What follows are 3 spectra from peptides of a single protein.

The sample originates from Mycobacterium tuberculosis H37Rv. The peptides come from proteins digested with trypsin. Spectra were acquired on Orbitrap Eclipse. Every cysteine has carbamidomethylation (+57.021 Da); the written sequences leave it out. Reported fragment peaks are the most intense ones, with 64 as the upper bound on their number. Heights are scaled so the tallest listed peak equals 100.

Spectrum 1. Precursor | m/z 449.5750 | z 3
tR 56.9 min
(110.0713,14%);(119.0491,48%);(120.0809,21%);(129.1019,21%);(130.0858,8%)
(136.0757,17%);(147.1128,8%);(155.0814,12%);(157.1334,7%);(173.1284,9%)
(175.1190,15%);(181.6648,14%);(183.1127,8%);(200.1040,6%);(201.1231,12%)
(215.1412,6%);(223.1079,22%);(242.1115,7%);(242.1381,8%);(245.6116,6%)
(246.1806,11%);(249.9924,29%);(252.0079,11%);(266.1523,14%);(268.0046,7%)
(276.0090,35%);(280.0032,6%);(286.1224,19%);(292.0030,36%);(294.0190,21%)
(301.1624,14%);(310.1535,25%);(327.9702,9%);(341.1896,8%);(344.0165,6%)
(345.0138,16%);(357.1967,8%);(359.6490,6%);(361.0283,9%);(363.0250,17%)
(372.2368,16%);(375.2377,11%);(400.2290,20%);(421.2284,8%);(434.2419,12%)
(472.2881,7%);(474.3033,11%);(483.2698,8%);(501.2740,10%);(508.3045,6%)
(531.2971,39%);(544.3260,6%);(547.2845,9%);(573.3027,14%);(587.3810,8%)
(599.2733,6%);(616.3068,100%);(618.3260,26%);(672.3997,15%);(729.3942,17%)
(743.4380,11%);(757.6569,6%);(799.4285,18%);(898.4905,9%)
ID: RGSVTDLSPGMVK (prob. 99%)
Labelled peaks:
b6: 616.3068
y5: 531.2971
y6: 618.3260
y1-H2O: 129.1019
b4: 400.2290
int PGM: 286.1224
b7: 729.3942
a4: 372.2368
y5 2+: 266.1523
b3: 301.1624
y4: 434.2419
y2: 246.1806
b5: 501.2740
y1: 147.1128
b5-H2O 2+: 242.1381
b5-H2O: 483.2698
y1-NH3: 130.0858
int SPG: 242.1115
b6-NH3: 599.2733

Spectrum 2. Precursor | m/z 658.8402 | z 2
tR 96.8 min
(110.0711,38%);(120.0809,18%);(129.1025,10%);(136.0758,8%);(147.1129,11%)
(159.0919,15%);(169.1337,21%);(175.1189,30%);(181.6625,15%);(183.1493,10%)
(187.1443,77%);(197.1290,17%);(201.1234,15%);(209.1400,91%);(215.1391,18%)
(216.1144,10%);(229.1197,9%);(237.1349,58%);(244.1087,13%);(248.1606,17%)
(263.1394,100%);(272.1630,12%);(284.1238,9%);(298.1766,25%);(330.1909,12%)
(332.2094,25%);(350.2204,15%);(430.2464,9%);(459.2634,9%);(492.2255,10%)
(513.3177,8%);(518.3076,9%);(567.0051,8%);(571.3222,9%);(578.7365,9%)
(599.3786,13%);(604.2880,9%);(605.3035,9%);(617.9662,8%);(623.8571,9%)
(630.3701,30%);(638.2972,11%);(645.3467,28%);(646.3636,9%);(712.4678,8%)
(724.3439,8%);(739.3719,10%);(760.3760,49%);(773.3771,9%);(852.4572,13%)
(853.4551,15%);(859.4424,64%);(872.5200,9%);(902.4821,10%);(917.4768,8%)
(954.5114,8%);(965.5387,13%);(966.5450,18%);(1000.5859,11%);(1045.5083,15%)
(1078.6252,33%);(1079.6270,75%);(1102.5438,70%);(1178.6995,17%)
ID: TLGWVDANVWR (prob. 99%)
Labelled peaks:
a2: 187.1443
y9: 1102.5438
y7: 859.4424
y6: 760.3760
y1: 175.1189
y5: 645.3467
b2: 215.1391
b2-H2O: 197.1290
immonium W: 159.0919
b3: 272.1630

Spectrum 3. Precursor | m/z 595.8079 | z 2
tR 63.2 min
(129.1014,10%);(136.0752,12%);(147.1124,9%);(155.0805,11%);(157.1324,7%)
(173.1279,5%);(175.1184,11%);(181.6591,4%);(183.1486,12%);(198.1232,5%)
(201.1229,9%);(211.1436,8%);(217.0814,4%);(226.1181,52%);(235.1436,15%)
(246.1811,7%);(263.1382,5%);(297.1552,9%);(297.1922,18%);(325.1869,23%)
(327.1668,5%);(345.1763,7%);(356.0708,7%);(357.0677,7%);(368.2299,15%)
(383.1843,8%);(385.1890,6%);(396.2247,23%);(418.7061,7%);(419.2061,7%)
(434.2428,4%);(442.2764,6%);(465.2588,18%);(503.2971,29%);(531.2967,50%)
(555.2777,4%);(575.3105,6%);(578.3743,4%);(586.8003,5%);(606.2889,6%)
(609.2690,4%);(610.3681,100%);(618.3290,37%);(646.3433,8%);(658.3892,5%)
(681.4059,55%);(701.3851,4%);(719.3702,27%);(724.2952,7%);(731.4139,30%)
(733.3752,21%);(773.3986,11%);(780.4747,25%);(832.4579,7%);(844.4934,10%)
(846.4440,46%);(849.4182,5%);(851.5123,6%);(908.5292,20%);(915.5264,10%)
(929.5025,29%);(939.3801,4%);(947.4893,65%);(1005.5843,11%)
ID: GSVTDLSPGMVK (prob. 99%)
Labelled peaks:
y9: 947.4893
b3-H2O: 226.1181
y5: 531.2967
y8: 846.4440
y6: 618.3290
y7: 731.4139
y1-H2O: 129.1014
y1: 147.1124
b4: 345.1763
y2: 246.1811
int PGMV: 385.1890
p-H2O 2+: 586.8003
b4-H2O: 327.1668
b6-H2O: 555.2777
y4: 434.2428
Probable co-eluting peptide: LAPGAVAPAPLGR, charge 2, m/z 595.36; its peaks: y1 175.1184, y4 442.2764, y6 610.3681, y7 681.4059, y8 780.4747, y9 851.5123, y10 908.5292, y11 1005.5843

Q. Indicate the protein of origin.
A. Conserved protein (Rv3038c, I6YAZ1).

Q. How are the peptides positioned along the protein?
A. RGSVTDLSPGMVK (103-115), GSVTDLSPGMVK (104-115), TLGWVDANVWR (298-308).

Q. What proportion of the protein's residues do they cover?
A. Coverage = 24/327 residues = 7%.